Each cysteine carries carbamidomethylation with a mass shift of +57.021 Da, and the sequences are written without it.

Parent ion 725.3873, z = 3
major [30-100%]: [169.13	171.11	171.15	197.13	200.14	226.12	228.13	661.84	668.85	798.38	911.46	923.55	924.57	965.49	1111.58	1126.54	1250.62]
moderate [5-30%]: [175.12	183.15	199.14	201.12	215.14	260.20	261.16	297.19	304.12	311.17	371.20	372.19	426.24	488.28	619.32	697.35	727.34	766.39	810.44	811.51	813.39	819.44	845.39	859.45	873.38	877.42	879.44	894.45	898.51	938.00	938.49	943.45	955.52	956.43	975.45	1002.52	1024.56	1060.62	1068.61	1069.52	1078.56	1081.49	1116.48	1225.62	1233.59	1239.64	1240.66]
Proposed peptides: {"VAEGTEEDLGLHPPVQELLK": "more likely than not, 75%"}
Observed mass: 2173.140 Da
Marked peaks: 171.11 [b2] | 260.20 [y2] | 923.55 [y8] | 938.00 [y17^2] | 1002.52 [y18^2] | 1060.62 [y9] | 1233.59 [b12-18]

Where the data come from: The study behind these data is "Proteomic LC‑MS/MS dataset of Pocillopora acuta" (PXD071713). The sample comes from Pocillopora acuta. Experimental condition: material: whole larvae (pool of 10); time: stage 4 settler. The peptides result from digestion with trypsin. The spectra come from Q Exactive HF, and fragmentation was by HCD.